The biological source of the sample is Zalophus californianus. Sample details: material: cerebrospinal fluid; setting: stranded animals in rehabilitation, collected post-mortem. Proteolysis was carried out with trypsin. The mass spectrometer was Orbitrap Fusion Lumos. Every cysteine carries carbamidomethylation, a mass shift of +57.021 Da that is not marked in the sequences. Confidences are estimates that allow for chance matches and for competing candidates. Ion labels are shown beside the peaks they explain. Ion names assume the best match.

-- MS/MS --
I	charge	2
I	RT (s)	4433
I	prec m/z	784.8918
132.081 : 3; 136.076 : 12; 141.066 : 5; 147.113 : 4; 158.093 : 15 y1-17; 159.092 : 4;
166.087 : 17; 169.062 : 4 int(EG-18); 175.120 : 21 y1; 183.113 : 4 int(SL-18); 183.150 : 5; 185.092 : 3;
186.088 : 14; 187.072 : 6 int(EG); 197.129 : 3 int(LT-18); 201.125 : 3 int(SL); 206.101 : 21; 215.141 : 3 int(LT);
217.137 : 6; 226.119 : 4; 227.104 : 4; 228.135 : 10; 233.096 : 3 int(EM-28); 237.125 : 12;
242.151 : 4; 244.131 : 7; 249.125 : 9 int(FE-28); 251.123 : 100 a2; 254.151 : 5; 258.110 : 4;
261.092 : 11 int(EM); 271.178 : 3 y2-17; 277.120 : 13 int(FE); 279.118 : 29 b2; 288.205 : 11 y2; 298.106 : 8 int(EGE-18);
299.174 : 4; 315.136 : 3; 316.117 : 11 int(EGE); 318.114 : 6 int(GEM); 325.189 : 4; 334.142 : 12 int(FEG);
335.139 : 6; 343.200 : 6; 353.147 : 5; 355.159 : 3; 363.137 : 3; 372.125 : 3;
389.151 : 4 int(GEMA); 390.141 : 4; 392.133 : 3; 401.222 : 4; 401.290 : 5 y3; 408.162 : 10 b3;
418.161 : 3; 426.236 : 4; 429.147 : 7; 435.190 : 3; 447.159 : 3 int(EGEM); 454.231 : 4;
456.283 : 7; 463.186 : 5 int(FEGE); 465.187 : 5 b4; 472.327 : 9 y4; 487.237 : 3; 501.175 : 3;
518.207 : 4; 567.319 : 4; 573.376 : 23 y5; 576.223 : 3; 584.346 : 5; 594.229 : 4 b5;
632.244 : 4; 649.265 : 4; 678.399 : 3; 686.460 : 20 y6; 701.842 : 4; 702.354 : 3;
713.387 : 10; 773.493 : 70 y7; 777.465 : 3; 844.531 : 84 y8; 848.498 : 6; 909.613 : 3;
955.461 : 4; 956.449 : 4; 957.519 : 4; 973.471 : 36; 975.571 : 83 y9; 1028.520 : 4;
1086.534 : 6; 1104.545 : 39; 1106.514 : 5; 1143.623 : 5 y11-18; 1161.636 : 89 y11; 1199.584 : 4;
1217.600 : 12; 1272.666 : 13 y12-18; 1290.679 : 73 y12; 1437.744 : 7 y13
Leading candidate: MFEGEMASLTAILR
How sure: fairly confident, 90%
Mods: none
Molecular formula: C68H113N17O21S2
Theoretical neutral mass: 1567.7738 Da
Precursor mass error: -3.1 ppm
Intensity explained: 66%
Cleavages seen: 13 of 13
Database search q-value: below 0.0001
Protein: protein-ribulosamine 3-kinase (LOC113908062, A0A6J2AVY5)